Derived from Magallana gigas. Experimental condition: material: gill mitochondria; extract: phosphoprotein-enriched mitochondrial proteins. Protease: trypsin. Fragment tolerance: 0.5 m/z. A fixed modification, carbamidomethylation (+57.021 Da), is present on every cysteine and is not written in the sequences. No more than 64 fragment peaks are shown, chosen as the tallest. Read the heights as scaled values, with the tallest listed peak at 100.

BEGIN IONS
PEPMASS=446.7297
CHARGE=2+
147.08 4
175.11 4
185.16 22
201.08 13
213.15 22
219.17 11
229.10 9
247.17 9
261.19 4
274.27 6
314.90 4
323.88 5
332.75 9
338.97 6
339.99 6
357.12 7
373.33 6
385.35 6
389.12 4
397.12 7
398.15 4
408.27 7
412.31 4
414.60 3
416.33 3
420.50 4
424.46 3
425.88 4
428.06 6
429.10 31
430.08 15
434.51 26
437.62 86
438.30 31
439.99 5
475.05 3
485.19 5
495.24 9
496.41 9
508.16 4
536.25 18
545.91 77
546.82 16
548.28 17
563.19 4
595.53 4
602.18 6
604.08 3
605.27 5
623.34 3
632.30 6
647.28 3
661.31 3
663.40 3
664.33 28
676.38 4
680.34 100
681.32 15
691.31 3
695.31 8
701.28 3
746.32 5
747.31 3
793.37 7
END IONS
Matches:
- DLQQFNK, 99%
Modified residues: none | Theoretical neutral mass: 891.4450 Da | Precursor error: -0.2 ppm | Backbone bonds with an ion: 5 of 6 | Neutral mass: 891.445 Da | Residues the ladder does not order: D1-L2
Fragment assignments: 147.08 y1 | 261.19 y2 | 408.27 y3 | 536.25 y4 | 664.33 y5 | 332.75 y5^2+ | 229.10 b2 | 357.12 b3 | 485.19 b4 | 632.30 b5 | 746.32 b6 | 647.28 y5-NH3 | 201.08 a2 | 437.62 precursor-H2O^2+